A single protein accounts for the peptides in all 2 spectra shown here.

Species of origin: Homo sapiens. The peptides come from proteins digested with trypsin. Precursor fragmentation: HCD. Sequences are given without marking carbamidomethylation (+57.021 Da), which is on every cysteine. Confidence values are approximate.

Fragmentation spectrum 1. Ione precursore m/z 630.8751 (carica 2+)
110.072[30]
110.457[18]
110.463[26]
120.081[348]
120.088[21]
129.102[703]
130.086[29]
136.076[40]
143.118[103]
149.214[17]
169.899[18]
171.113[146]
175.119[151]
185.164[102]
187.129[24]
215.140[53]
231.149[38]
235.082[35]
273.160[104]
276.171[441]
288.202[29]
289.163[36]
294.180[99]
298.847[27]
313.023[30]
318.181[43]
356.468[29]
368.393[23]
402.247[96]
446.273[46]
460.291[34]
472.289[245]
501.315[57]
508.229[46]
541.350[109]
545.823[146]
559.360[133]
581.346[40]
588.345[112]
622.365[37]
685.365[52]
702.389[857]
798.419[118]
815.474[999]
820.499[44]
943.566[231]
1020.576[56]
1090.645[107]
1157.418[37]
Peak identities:
ion	m/z
y1+ +R	175.12
y2+ +N	289.16
y3+ +I	402.25
y4+ +V	501.32
y5+ +S	588.35
y6+ +N	702.39
y7+ +I	815.47
y8+ +K	943.57
y8++	472.29
y9+ +F	1090.65
y9++	545.82
y10++ +A	581.35
b2+ +VA	171.11
b3+ +F	318.18
b4+ +K	446.27
b5+ +I	559.36
y6-NH3+	685.37
b5-H2O+	541.35
a2+	143.12
precursor-NH3++	622.37
internal FK	276.17
internal AFKI	460.29
F immonium	120.08
Best hit: VAFKINSVINR
Estimated confidence: 99%

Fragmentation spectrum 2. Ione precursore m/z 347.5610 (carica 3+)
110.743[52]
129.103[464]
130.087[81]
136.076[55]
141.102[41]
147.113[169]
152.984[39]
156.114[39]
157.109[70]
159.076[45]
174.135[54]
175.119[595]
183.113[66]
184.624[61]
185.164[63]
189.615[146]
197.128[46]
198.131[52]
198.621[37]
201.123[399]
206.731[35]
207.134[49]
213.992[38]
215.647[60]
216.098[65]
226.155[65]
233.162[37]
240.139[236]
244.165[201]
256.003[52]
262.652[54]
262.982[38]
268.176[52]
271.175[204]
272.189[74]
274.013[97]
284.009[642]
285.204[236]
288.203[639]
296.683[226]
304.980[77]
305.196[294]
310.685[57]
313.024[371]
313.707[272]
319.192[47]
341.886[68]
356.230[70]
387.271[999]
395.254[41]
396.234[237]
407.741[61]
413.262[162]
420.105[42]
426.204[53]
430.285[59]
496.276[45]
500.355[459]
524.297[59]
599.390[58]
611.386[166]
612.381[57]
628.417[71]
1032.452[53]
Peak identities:
ion	m/z
y1+ +R	175.12
y2+ +L	288.20
y3+ +V	387.27
y4+ +L	500.36
y5+ +Q	628.42
b2+ +RK	285.20
b3+ +Q	413.26
b3++	207.13
y1-H2O+	157.11
y2-NH3+	271.18
y5-NH3+	611.39
b2-NH3+	268.18
b3-H2O+	395.25
b3-NH3+	396.23
b3-H2O++	198.13
b3-NH3++	198.62
b4-NH3+	524.30
b4-NH3++	262.65
b5-NH3++	319.19
precursor-NH3+++	341.89
Best hit: RKQQLVLR
Estimated confidence: 99%

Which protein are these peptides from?
S-adenosylmethionine-dependent nucleotide dehydratase RSAD2 (RSAD2, Q8WXG1).

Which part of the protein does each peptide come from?
RKQQLVLR (47-54), VAFKINSVINR (216-226).

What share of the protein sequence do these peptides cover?
The coverage comes to 19 of 361 residues, or 5%.